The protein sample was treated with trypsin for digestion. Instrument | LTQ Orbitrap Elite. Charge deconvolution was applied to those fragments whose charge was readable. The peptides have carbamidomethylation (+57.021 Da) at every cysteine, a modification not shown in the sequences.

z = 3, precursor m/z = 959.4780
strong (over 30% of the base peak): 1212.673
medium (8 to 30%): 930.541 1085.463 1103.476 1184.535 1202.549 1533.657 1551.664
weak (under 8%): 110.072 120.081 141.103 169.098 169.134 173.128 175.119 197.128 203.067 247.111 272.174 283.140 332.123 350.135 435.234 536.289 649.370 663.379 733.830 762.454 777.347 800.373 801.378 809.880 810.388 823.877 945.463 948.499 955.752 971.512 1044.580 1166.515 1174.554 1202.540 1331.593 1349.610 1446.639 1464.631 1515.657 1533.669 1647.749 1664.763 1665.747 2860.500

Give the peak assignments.
175.119 y1, 272.174 y2, 435.234 y3, 536.289 y4, 649.370 y5, 762.454 y6, 930.541 y8, 1044.580 y9, 1212.673 y11, 663.379 y12^2, 800.373 b7, 1103.476 b10, 1202.540 b11, 1349.610 b12, 1464.631 b13, 1551.664 b14, 1664.763 b15, 1085.463 b10-H2O, 1184.535 b11-H2O, 1331.593 b12-H2O, 1446.639 b13-H2O, 1533.657 b14-H2O, 1647.749 b15-NH3, 823.877 b15-H2O^2, 1174.554 a11, 141.103 internal PA-CO, 169.098 internal PA, 203.067 internal SD, 283.140 internal PAN, 332.123 internal FDS-H2O, 350.135 internal FDS, 110.072 imm. H, 120.081 imm. F

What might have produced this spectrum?
QYQHGSVSDTVFDSIPANPALLTYPR (very strong)